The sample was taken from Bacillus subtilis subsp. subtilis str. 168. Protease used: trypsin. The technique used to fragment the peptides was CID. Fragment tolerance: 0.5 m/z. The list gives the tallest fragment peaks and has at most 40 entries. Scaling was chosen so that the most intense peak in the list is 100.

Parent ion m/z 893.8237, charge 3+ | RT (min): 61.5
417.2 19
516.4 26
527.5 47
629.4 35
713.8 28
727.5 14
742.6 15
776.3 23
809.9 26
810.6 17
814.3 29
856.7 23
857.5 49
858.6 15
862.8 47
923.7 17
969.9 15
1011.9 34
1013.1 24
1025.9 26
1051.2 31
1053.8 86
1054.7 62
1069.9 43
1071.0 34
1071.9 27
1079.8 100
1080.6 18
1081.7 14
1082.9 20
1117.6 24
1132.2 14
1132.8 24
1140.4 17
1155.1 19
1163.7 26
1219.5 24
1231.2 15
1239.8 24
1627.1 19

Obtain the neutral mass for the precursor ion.
Using (m/z − 1.00728) × 3, the mass is 2678.449 Da.

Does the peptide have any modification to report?
None.

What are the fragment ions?
417.2: y3, 516.4: y4, 629.4: y5, 742.6: y6, 857.5: y7, 1053.8: y9, 527.5: y9(2+), 1239.8: y11, 776.3: y14(2+), 1011.9: y18(2+), 1140.4: y21(2+), 1219.5: y23(2+), 1627.1: b16, 814.3: b16(2+), 862.8: b17(2+), 969.9: b19(2+), 1025.9: b20(2+), 1082.9: b21(2+), 1132.2: b22(2+), 858.6: y7 iso1, 1054.7: y9 iso1

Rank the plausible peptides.
ELSAGSIIELDKLAGEPVDILVNQR
ID confidence: near certain, 99%

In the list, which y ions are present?
y3, y4, y5, y6, y7, y9, y11, y14, y18, y21 and y23.

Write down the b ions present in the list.
b16, b17, b19, b20, b21 and b22.

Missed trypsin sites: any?
1 found, after K12.

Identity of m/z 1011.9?
m/z 1011.9 is y18(2+): the last 18 residues (IELDKLAGEPVDILVNQR), charge 2+.